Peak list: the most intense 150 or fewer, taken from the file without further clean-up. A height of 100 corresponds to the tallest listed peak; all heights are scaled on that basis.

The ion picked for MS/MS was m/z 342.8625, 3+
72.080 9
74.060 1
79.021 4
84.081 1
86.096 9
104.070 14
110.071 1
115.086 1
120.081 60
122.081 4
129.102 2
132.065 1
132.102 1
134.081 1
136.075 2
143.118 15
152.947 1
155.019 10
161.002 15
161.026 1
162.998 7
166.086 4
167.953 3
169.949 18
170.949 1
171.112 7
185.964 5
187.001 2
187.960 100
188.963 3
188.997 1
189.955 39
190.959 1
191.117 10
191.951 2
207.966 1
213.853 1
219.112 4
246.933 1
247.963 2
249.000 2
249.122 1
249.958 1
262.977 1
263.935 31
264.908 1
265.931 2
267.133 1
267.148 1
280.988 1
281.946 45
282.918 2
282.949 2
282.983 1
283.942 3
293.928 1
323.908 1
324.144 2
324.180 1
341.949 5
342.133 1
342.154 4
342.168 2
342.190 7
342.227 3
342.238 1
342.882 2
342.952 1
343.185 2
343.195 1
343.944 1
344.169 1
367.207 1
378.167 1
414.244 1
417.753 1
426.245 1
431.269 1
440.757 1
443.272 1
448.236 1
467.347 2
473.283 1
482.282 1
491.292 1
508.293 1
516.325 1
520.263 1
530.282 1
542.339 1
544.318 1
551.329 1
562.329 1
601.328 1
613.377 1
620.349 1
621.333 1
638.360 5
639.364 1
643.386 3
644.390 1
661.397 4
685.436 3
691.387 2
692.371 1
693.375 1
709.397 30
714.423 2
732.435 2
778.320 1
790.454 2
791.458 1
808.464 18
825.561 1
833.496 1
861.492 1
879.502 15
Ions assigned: 120.08 [imm F]; 709.40 [y6]; 808.46 [y7]; 879.50 [y8]; 191.12 [a2]; 72.08 [imm V]; 638.36 [y5]; 166.09 [y1]; 219.11 [b2]; 790.45 [y7-H2O]; 691.39 [y6-H2O]; 861.49 [b8]; 267.13 [y2]; 84.08 [imm K-NH3]; 74.06 [imm T]; 249.12 [y2-H2O]; 443.27 [int(ASRK)]; 833.50 [a8]; 692.37 [y6-NH3]; 551.33 [y4]; 791.46 [y7-H2O iso1]; 620.35 [y5-H2O]; 473.28 [int(SRKT)]; 414.24 [int(VASR)]; 621.33 [y5-NH3]; 693.38 [y6-NH3 iso1]; 639.36 [y5 iso1]
ID: FAVASRKTF
Conf.: 99%
Could also be: none
PTMs: none
Chemical formula: C48H75N13O12
Theoretical neutral mass: 1025.5658 Da
Mass error: -0.1 ppm
Intensity explained: 28%
Bonds covered: 7 of 8
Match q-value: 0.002
Taxon: Homo sapiens
Precursor neutral mass: 1025.566 Da
Residues whose order the peaks leave open: R6-K7

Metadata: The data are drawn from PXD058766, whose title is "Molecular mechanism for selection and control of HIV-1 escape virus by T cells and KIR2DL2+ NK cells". Species in the dataset: Homo sapiens and Human immunodeficiency virus 1. Conditions of this sample: strain: CD4.221-C*12:02; material: B lymphoblastoid cells; treatment: HIV-1 NL4-3 infection; genotype: virus wild type; time: 3 days post infection; extract: HLA class I peptides (W6/32 immunoprecipitation); fraction: even fraction pool. Keep in mind that nobody digested this sample with a protease before measuring it. The mass spectrometer used for acquisition was Q Exactive HF.